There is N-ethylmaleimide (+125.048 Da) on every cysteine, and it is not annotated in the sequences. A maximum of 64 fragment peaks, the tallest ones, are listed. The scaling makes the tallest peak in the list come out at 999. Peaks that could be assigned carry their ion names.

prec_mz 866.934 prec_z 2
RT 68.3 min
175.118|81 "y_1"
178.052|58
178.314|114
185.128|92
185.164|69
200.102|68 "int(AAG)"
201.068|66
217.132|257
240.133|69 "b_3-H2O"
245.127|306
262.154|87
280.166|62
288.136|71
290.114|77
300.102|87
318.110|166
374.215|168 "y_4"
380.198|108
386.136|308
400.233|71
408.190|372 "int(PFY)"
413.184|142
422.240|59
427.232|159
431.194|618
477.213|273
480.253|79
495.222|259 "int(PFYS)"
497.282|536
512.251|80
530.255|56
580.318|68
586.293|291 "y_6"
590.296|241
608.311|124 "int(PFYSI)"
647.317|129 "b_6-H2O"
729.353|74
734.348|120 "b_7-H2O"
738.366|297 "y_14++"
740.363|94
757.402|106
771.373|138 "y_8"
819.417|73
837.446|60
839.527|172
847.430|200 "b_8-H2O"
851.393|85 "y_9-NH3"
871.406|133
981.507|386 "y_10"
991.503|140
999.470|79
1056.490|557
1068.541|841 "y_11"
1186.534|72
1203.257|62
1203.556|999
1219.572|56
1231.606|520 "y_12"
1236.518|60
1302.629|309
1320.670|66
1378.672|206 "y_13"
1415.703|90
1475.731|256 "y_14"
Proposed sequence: GSLPFYSIPGQPDAAGR [very high]
Cleavages seen: 9 of 16
Measured neutral mass: 1731.853 Da
Residues the ladder does not order: G1-L3, I8-P9, G10-Q11, P12-D13, A14-G16

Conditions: Organisms in this study: Yarrowia lipolytica and Rhodotorula toruloides. Recorded for this sample: strain: IFO0880; material: cells; method: label-free data-dependent acquisition, Orbitrap Fusion Lumos. Proteolytic enzyme: trypsin. Fragmentation by HCD.